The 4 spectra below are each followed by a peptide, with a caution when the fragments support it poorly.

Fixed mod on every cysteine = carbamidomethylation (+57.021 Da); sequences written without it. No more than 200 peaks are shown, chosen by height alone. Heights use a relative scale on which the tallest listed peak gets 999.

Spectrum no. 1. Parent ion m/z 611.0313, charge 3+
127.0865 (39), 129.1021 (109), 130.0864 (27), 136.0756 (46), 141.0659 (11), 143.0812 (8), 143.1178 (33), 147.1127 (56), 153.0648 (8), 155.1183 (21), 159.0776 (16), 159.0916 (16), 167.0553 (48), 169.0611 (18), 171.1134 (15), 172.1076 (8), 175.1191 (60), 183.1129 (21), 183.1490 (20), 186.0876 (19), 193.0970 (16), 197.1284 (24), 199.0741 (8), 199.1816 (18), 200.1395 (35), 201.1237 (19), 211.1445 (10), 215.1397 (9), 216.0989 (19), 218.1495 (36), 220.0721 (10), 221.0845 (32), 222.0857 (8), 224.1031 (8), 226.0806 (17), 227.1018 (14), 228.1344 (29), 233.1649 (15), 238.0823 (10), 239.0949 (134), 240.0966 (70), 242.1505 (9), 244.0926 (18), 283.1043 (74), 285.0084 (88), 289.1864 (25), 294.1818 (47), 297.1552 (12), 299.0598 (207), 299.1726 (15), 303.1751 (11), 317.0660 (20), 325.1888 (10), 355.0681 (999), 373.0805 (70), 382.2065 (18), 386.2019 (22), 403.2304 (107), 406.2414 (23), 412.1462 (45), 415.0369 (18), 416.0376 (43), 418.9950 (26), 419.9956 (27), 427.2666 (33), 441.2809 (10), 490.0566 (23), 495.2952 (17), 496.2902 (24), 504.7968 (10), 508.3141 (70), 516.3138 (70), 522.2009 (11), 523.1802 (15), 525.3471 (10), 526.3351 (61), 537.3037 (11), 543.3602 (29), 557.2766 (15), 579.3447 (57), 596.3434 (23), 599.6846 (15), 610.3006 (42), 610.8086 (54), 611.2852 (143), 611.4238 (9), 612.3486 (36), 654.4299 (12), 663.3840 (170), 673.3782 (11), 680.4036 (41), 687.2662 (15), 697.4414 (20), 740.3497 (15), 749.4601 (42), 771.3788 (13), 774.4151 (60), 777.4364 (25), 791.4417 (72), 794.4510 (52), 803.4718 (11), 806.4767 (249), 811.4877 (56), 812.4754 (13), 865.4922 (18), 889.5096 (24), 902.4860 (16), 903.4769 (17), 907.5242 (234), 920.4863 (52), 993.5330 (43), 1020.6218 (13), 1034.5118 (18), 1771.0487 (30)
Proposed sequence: unknown

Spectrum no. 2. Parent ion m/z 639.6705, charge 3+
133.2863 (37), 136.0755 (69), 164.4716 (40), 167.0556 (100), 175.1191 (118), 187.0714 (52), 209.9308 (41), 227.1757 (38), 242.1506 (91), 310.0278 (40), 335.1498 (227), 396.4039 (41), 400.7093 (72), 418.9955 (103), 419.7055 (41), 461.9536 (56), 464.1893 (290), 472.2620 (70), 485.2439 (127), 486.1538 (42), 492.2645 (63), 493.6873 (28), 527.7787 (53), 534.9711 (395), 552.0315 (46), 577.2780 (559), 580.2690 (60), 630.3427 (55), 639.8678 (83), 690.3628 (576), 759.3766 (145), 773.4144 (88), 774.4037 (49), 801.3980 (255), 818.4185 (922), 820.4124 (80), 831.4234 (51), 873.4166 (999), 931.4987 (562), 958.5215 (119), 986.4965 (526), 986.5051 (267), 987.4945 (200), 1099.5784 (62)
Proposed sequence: RK[Carbamyl]GSTGENLLQLLECR, probability 90%
Calculated monoisotopic mass: 1915.9898 Da
Mass error: -0.1 ppm
Cleavages seen: 11 of 15
Protein match: Small ribosomal subunit protein uS4 (rpsD, O52759)
Location: 82-97
Peak annotations: 175.1191 [y1], 335.1498 [y2], 464.1893 [y3], 577.2780 [y4], 690.3628 [y5], 818.4185 [y6], 931.4987 [y7], 472.2620 [b4], 630.3427 [b6], 759.3766 [b7], 873.4166 [b8], 986.5051 [b9], 1099.5784 [b10], 801.3980 [y6-NH3], 400.7093 [y6-H2O^2], 485.2439 [b9-NH3^2], 187.0714 [GE internal], 227.1757 [LL internal], 242.1506 [LQ internal]

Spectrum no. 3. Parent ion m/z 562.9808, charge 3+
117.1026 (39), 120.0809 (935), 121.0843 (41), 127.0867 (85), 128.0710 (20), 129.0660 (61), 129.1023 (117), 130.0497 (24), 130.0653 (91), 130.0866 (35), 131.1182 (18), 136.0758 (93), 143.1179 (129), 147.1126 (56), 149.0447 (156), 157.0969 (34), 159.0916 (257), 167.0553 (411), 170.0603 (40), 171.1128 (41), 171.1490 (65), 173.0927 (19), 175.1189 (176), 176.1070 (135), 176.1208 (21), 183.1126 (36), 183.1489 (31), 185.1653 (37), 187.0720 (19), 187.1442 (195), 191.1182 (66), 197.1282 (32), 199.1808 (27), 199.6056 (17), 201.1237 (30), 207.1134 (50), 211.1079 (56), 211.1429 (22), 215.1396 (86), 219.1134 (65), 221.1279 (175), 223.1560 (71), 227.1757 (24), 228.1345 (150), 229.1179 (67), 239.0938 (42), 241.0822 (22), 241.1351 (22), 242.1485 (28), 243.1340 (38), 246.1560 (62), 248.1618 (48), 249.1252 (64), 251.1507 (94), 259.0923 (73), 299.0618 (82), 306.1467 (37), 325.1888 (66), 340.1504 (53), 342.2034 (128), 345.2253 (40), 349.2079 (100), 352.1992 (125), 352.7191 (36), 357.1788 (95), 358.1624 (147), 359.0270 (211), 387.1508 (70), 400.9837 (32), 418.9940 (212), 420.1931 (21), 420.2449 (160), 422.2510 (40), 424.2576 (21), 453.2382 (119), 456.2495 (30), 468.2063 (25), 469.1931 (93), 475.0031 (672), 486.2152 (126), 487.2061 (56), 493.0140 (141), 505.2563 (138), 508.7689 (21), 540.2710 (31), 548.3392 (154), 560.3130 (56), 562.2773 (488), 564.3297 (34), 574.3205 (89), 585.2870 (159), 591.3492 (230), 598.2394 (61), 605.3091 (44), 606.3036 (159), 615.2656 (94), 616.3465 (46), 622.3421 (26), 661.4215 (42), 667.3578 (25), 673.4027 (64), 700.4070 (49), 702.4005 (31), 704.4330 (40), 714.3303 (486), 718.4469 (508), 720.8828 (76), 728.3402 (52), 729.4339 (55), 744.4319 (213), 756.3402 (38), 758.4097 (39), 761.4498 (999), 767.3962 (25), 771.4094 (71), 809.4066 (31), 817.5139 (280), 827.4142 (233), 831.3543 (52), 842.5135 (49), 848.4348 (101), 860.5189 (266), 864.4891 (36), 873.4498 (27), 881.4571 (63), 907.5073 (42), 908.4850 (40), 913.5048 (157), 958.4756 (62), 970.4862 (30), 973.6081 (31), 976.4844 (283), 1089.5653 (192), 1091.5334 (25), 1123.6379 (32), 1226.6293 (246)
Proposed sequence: VQEEVEIVGIK[Carbamyl]ATTK, probability 90%
Calculated monoisotopic mass: 1685.9200 Da
Mass error: +0.4 ppm
Cleavages seen: 13 of 14
Protein match: Elongation factor Tu (tufA, P09591)
Location: 242-256
Peak annotations: 147.1126 [y1], 248.1618 [y2], 349.2079 [y3], 420.2449 [y4], 591.3492 [y5], 704.4330 [y6], 352.7191 [y6^2], 761.4498 [y7], 860.5189 [y8], 973.6081 [y9], 228.1345 [b2], 357.1788 [b3], 486.2152 [b4], 585.2870 [b5], 714.3303 [b6], 827.4142 [b7], 129.1023 [y1-H2O], 130.0866 [y1-NH3], 574.3205 [y5-NH3], 744.4319 [y7-NH3], 842.5135 [y8-H2O], 422.2510 [y8-NH3^2], 211.1079 [b2-NH3], 340.1504 [b3-NH3], 468.2063 [b4-H2O], 469.1931 [b4-NH3], 809.4066 [b7-H2O], 342.2034 [VEI internal], 358.1624 [EEV internal], 387.1508 [QEE internal], 487.2061 [EEVE internal]

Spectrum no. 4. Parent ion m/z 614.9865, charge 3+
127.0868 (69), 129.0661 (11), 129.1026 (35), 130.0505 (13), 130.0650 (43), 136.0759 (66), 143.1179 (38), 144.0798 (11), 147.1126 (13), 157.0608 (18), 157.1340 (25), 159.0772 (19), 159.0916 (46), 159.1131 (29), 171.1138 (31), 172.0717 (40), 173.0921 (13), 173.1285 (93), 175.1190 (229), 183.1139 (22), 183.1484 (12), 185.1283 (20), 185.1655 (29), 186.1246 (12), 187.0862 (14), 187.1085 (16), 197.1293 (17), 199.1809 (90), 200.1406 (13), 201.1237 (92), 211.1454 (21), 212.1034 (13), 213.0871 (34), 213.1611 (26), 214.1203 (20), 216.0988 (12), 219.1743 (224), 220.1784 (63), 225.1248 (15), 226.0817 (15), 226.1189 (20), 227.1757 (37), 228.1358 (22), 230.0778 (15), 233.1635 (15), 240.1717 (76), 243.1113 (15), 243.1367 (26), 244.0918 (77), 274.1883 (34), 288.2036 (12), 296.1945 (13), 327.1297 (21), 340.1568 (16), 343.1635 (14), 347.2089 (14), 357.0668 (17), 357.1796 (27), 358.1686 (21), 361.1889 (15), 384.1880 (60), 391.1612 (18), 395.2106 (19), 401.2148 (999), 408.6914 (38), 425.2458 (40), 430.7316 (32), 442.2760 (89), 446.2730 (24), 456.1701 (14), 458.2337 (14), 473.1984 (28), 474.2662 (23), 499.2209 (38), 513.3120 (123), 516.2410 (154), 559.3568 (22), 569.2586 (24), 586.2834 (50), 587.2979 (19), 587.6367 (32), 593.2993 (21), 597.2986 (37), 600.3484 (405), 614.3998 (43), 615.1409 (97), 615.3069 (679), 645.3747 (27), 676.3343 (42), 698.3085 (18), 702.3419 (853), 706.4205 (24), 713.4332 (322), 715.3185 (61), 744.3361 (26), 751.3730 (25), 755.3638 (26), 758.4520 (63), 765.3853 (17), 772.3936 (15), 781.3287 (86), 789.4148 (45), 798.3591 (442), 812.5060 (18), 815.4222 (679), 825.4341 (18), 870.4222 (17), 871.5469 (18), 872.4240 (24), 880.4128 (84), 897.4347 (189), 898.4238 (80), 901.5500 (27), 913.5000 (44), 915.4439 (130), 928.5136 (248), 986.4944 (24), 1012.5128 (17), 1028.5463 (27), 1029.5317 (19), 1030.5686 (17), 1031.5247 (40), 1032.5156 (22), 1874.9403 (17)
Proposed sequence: K[Carbamyl]GDELETVILSVDPER, probability 50%; [Carbamyl]-KGDELETVILSVDPER, probability 30%; another sequence or form, probability 20%
Same sequence; the site is what is uncertain.
Protein match: Small ribosomal subunit protein bS1 (rpsA, Q9HZ71)
Location: 411-426
Peak annotations (first sequence): 175.1190 [y1], 401.2148 [y3], 516.2410 [y4], 702.3419 [y6], 815.4222 [y7], 928.5136 [y8], 473.1984 [b4], 586.2834 [b5], 715.3185 [b6], 358.1686 [b6^2], 408.6914 [b7^2], 915.4439 [b8], 384.1880 [y3-NH3], 499.2209 [y4-NH3], 597.2986 [y5-H2O], 343.1635 [y6-NH3^2], 212.1034 [b2-NH3], 327.1297 [b3-NH3], 456.1701 [b4-NH3], 569.2586 [b5-NH3], 698.3085 [b6-NH3], 798.3591 [b7-H2O], 897.4347 [b8-H2O], 898.4238 [b8-NH3], 159.1131 [SV-CO internal], 173.1285 [TV-CO internal], 183.1139 [TV-H2O internal], 185.1655 [VI-CO internal], 187.1085 [SV internal], 199.1809 [IL-CO internal], 201.1237 [TV internal], 213.0871 [DP internal], 213.1611 [VI internal], 227.1757 [IL internal]

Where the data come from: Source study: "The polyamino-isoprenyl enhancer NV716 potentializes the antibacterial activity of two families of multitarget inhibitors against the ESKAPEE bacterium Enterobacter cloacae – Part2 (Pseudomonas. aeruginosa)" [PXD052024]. Sample from Pseudomonas aeruginosa BWHPSA046. Peptides were produced with trypsin as the protease. Run on Q Exactive Plus. These are deconvoluted peaks, so an ion of higher charge, the precursor included, can appear at its 1+ m/z.